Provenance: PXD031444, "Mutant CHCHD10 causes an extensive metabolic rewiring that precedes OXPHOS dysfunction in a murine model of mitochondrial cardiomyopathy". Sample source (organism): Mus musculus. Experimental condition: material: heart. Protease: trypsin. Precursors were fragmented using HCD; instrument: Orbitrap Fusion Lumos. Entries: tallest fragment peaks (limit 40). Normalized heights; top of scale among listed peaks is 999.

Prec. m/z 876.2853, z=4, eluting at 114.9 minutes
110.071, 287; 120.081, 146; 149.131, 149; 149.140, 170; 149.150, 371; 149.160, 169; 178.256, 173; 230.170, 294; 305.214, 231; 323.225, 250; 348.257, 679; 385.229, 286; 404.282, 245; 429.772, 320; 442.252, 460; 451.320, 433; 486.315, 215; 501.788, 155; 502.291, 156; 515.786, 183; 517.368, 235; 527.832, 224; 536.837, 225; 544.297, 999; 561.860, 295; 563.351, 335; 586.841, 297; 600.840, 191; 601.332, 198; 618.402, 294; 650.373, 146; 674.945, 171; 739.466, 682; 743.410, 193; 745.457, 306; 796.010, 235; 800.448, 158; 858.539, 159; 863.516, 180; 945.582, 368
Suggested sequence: (+304.21)-K(+304.21)NGLTLIELWEGLTVDDIK(+304.21)K(+304.21), fairly high
Error: +4.5 ppm | Share of listed intensity explained: 22% | Bond coverage: 7 of 19 | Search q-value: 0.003 | Protein: Succinyl-CoA:3-ketoacid coenzyme A transferase 1, mitochondrial (Oxct1, Q9D0K2) | Taxon: Mus musculus | Observed mass: 3501.112 Da
Explained peaks:
ion	m/z
tag ion	305.214
y(1)	451.320
b(5)^2+	561.860
b(6)^2+	618.402
b(7)^2+	674.945
b(8)^2+	739.466
b(9)^2+	796.010
y(10)^2+	863.516